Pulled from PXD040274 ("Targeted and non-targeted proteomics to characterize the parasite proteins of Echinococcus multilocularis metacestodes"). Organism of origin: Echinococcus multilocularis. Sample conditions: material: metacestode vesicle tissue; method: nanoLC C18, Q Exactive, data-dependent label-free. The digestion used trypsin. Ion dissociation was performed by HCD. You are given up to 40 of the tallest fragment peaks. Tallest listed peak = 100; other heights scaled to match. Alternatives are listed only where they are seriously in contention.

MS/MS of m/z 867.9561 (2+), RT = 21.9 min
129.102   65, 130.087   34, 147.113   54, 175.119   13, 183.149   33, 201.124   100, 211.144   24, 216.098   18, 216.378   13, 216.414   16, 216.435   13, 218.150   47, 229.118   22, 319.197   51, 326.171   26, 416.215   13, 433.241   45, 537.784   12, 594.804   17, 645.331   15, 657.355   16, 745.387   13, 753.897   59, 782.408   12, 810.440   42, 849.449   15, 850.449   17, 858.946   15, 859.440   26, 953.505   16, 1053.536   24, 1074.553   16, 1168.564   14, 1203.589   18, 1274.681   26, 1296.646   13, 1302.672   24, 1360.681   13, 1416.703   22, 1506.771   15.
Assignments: 147.113 = y1+, 218.150 = y2+, 319.197 = y3+, 433.241 = y4+, 782.408 = y7+, 1053.536 = y9+, 1168.564 = y10+, 1296.646 = y11+, 1506.771 = y13+, 753.897 = y13++, 810.440 = y14++, 229.118 = b2+, 326.171 = b3+, 953.505 = b8+, 1203.589 = b10+, 1302.672 = b11+, 1416.703 = b12+, 129.102 = y1-H2O+, 130.087 = y1-NH3+, 416.215 = y4-NH3+, 745.387 = y13-NH3++, 201.124 = a2+, 1274.681 = a11+, 858.946 = prec-H2O++, 859.440 = prec-NH3++, 183.149 = internal LP-CO, 211.144 = internal LP, 216.098 = internal NT
Leading candidate: DLPLKDRDSYVNTAK - very strong
Formula: C75H123N21O26
Calculated monoisotopic mass: 1733.8948 Da
Error: +1.6 ppm
Share of listed intensity explained: 83%
Source protein: 14-3-3 protein zeta:delta (EmuJ_001060100, A0A068YL65)
Residues: 12-26
Protein's organism: Echinococcus multilocularis
Observed mass: 1733.898 Da
Order not fixed by the main ion series: R7-D8, S9-Y10